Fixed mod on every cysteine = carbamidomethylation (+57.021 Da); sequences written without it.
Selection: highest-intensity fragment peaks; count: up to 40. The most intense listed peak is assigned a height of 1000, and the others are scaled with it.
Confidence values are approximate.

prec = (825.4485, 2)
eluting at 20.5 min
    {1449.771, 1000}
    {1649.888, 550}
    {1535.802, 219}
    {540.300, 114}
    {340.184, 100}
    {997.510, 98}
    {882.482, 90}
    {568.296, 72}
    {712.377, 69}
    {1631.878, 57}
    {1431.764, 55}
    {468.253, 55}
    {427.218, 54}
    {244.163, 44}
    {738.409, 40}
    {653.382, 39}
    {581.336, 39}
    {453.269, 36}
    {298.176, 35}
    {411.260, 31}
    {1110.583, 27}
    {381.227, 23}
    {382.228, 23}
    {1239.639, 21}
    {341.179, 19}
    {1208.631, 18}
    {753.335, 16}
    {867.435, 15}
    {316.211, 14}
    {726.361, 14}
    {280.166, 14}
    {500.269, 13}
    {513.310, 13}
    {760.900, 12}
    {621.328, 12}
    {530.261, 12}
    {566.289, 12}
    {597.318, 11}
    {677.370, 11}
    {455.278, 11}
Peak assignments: y(2) +PK at 244.163 | y(3) +H at 381.227 | y(4) +S at 468.253 | y(5) +L at 581.336 | y(6) +M at 712.377 | y(8) +GI at 882.482 | y(9) +D at 997.510 | y(10) +L at 1110.583 | y(11) +E at 1239.639 | y(13) +PI at 1449.771 | b(3) +ISP at 298.176 | b(4) +I at 411.260 | b(5) +E at 540.300 | b(6) +L at 653.382 | y(13)-H2O at 1431.764 | b(3)-H2O at 280.166 | precursor at 1649.888 | internal PIE at 340.184 | internal SPIE at 427.218 | internal PIEL at 453.269 | internal PIELD at 568.296
Suggested sequence: ISPIELDGIMLSHPK (high, 99%)
Modifications: none
Elemental formula: C74H124N18O22S
Precursor error: -2.0 ppm
Bonds covered: 11 of 14
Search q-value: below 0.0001
Order taken from the database: I1-S2, G8-I9, P14-K15

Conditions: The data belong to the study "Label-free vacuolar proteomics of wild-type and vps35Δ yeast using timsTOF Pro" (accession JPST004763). Sample origin: Saccharomyces cerevisiae. Conditions of this sample: strain: BY4741; material: isolated vacuoles; genotype: vps35 deletion; time: stationary phase. The proteins underwent trypsin digestion. Spectrometer: timsTOF Pro.